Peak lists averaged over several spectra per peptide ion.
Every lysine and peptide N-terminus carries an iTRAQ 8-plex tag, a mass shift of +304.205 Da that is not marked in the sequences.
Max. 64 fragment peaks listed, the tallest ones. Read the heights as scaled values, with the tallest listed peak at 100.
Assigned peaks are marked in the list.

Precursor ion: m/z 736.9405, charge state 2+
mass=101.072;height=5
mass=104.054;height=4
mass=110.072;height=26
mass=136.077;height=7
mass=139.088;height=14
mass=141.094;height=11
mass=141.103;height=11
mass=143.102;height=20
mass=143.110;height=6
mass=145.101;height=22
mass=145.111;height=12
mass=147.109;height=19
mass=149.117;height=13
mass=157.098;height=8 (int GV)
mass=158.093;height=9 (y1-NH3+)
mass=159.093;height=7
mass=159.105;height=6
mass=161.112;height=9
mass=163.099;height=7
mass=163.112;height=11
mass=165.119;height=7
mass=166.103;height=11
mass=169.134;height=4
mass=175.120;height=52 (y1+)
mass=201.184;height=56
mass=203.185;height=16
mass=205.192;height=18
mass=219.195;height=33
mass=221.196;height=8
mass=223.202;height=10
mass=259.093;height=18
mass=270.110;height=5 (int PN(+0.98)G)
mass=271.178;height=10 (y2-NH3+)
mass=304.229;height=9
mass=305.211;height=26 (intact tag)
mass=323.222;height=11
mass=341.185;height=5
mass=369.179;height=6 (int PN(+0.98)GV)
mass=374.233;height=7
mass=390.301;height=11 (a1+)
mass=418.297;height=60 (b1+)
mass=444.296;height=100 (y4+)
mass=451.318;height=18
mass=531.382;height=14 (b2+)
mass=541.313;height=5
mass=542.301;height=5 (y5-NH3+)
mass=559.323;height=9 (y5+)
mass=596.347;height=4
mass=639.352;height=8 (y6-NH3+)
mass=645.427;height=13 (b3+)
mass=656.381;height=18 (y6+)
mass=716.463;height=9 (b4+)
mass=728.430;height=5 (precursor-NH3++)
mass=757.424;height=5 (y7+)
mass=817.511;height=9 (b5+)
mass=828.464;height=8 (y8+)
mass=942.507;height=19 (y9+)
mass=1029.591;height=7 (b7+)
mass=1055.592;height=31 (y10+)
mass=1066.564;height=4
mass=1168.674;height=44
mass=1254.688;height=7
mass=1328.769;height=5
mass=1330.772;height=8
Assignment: LLNATPN(+0.98)GVIR
Confidence: 0.99
Mods: deamidation on N7 | Chemical formula: C58[13C]7H113N18[15N]O19 | Matched intensity: 46% | Protein's organism: Escherichia coli

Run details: The origin of the sample is Escherichia coli. Fragmentation | HCD.